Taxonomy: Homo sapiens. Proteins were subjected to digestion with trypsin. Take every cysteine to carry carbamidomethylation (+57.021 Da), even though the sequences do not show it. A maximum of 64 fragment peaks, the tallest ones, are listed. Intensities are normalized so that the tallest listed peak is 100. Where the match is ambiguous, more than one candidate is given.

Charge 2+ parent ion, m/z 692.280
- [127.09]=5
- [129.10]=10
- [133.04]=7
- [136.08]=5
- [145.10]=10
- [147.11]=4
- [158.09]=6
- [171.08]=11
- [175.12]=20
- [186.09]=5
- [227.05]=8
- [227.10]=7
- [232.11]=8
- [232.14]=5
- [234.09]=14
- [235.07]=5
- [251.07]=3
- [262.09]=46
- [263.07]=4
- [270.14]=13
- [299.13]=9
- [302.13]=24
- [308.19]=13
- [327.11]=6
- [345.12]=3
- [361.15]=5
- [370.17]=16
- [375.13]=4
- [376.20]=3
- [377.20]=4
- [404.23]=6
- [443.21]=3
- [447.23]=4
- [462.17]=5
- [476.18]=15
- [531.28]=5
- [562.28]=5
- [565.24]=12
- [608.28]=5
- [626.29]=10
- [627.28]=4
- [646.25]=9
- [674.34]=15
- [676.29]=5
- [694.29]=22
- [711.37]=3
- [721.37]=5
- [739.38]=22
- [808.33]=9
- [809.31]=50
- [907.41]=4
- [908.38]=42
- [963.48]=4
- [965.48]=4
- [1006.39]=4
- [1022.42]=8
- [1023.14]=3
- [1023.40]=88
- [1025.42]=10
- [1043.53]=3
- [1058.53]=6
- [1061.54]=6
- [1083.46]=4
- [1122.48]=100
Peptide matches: unknown
Precursor neutral mass: 1382.545 Da